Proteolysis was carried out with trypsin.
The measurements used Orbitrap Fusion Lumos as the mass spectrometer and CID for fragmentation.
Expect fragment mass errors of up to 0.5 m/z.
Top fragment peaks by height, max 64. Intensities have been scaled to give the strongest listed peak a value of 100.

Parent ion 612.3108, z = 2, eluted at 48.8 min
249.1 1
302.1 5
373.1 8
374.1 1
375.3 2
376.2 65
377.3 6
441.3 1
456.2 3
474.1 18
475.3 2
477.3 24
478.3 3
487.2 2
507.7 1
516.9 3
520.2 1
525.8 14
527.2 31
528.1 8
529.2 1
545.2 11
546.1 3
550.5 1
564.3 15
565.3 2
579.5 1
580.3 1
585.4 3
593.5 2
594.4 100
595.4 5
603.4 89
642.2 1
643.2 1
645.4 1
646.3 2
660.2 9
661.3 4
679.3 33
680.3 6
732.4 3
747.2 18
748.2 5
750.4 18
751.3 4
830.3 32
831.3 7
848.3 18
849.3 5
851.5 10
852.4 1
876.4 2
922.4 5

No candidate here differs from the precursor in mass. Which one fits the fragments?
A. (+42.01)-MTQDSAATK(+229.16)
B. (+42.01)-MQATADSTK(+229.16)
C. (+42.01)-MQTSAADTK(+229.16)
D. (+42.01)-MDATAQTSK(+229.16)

B = (+42.01)-MQATADSTK(+229.16). Matched b and y ion counts: 6 for A, 16 for B, 7 for C and 5 for D.

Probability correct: 99%
Fragment matches: b2+ at 302.1, b3+ at 373.1, b3+ iso1 at 374.1, y1+ at 376.2, y1+ iso1 at 377.3, b4-H2O+ at 456.2, b4+ at 474.1, b4+ iso1 at 475.3, y2+ at 477.3, y2+ iso1 at 478.3, y8++ at 525.8, b5-H2O+ at 527.2, b5+ at 545.2, b5+ iso1 at 546.1, y3+ at 564.3, y3+ iso1 at 565.3, precursor-H2O++ at 603.4, b6+ at 660.2, y4+ at 679.3, y4+ iso1 at 680.3, y5-H2O+ at 732.4, b7+ at 747.2, b7+ iso1 at 748.2, y5+ at 750.4, y5+ iso1 at 751.3, b8-H2O+ at 830.3, b8+ at 848.3, b8+ iso1 at 849.3, y6+ at 851.5, y6+ iso1 at 852.4, y7+ at 922.4